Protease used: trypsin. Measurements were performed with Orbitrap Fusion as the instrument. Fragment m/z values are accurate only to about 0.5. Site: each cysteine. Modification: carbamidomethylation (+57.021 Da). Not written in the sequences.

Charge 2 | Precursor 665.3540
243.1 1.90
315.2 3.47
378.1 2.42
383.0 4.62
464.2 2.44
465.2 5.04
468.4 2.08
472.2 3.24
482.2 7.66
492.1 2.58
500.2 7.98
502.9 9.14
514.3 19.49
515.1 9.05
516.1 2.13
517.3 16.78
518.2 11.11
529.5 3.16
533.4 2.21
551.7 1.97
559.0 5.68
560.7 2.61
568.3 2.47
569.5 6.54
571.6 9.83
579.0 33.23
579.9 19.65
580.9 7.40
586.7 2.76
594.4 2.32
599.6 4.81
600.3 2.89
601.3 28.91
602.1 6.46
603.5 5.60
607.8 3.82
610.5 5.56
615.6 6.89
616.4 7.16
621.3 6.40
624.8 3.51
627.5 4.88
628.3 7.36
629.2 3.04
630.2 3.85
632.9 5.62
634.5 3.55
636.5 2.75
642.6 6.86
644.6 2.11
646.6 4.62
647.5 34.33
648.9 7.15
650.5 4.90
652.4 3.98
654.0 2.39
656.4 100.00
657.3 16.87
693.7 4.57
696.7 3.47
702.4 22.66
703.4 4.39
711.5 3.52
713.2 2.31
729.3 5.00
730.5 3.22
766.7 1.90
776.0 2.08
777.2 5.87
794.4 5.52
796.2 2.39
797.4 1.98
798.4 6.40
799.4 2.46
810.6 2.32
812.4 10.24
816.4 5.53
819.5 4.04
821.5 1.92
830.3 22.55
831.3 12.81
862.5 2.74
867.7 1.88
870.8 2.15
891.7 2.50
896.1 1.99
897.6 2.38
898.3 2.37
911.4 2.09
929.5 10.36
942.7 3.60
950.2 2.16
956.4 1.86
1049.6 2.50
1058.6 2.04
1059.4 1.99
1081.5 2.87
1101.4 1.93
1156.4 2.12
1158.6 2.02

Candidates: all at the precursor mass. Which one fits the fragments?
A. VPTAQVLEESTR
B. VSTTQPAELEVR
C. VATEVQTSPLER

C. Tally of matched b and y ions: 3 for A, 3 for B and 14 for C.

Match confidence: very strong, 99%
Interpreted peaks: 472.2 (a5); 482.2 (b5-H2O); 500.2 (b5); 514.3 (y4); 601.3 (y5); 602.1 (y5 iso1); 628.3 (b6); 629.2 (b6 iso1); 656.4 (parent-H2O++); 702.4 (y6); 703.4 (y6 iso1); 729.3 (b7); 798.4 (b8-H2O); 812.4 (y7-H2O); 816.4 (b8); 830.3 (y7); 831.3 (y7 iso1); 929.5 (y8); 1058.6 (y9)